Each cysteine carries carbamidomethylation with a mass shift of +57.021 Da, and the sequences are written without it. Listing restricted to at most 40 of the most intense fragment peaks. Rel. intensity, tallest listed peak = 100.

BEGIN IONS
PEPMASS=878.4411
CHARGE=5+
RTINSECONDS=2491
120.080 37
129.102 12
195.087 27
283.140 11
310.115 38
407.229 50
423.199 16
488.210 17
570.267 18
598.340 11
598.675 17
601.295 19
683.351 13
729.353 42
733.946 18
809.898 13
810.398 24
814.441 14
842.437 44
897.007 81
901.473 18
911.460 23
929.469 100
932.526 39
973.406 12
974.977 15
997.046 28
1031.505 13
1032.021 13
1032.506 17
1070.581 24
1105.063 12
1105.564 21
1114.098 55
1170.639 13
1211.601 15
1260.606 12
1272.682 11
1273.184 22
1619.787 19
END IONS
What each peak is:
407.229,y3+
733.946,y12++
897.007,y15++
598.340,y15+++
932.526,y16++
997.046,y17++
1070.581,y18++
1114.098,y19++
1170.639,y20++
1272.682,y22++
488.210,b4+
601.295,b5+
729.353,b6+
842.437,b7+
929.469,b8+
1211.601,b11+
129.102,y1-H2O+
911.460,b8-H2O+
814.441,a7+
901.473,a8+
283.140,PGQ internal
120.080,imm. F
598.675,y15+++ iso1
1273.184,y22++ iso1
Possible sequences:
#1 TRDDIQLSPGQSM[Oxidation]QDGVGFISFEAPNDTRPHIITIKPYK - highly likely, 90%
Precursor error: -4.9 ppm; Share of listed intensity explained: 72%; Bonds covered: 15 of 38; Neutral mass: 4387.169 Da; Residues whose order the peaks leave open: T1-D4, P9-Q11, S12-V17, G18-F19, P25-D27, T28-K36, P37-K39
Probably mixed in: GHDIFILSEPYVEVNHVQQYNK (3+, m/z 877.10): b2+ 195.087, b3+ 310.115, b4+ 423.199, b5+ 570.267, b6+ 683.351

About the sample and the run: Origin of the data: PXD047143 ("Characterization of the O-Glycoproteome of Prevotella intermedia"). Taxon: Prevotella intermedia ATCC 25611 = DSM 20706. Recorded for this sample: strain: ATCC 25611. Proteins were cut into peptides with trypsin. Acquisition was done on Orbitrap Fusion Lumos.